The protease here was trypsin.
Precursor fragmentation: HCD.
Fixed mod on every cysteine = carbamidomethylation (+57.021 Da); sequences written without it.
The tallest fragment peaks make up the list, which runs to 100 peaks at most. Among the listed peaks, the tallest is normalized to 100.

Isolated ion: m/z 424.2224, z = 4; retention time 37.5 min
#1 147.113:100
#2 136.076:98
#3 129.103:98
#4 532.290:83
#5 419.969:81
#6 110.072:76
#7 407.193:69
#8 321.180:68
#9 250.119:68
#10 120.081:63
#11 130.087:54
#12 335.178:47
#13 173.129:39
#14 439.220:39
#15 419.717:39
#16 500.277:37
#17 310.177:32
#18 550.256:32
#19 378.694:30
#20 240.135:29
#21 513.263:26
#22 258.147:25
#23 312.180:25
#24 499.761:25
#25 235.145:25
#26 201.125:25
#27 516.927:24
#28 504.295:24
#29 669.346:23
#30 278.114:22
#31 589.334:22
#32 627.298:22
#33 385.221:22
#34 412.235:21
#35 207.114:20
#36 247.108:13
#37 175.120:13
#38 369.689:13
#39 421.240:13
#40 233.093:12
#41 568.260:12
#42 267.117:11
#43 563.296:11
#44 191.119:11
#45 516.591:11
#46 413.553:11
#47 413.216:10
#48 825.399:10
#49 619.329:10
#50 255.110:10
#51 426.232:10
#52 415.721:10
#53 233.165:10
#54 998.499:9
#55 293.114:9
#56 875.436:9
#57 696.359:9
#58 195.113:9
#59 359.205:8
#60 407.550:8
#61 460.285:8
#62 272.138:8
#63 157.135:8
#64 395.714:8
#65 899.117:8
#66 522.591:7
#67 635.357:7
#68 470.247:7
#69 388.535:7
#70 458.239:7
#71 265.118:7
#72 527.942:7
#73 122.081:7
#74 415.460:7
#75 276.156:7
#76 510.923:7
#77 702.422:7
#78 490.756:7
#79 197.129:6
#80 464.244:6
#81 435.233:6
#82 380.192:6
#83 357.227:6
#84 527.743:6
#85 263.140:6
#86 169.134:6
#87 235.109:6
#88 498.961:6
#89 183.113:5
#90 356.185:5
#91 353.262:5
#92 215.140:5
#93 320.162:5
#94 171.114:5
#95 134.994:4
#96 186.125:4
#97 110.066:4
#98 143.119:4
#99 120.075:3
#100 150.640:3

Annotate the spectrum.
147.113	y(1)
276.156	y(2)
439.220	y(3)
568.260	y(4)
696.359	y(5)
825.399	y(6)
513.263	y(8) 2+
272.138	b(2)
385.221	b(3)
532.290	b(4)
669.346	b(5)
335.178	b(5) 2+
378.694	b(6) 2+
435.233	b(7) 2+
499.761	b(8) 2+
516.591	b(12) 3+
129.103	y(1)-H2O
130.087	y(1)-NH3
258.147	y(2)-H2O
550.256	y(4)-H2O
255.110	b(2)-NH3
369.689	b(6)-H2O 2+
426.232	b(7)-H2O 2+
490.756	b(8)-H2O 2+
357.227	a(3)
504.295	a(4)
419.717	prec-H2O 4+
419.969	prec-NH3 4+
173.129	SL-CO internal
183.113	SL-H2O internal
201.125	SL internal
265.118	EY-CO internal
293.114	EY internal
500.277	LEKE internal
110.072	immonium H
120.081	immonium F
136.076	immonium Y

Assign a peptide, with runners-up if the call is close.
  DRLFHSLEKEYEK (almost certain)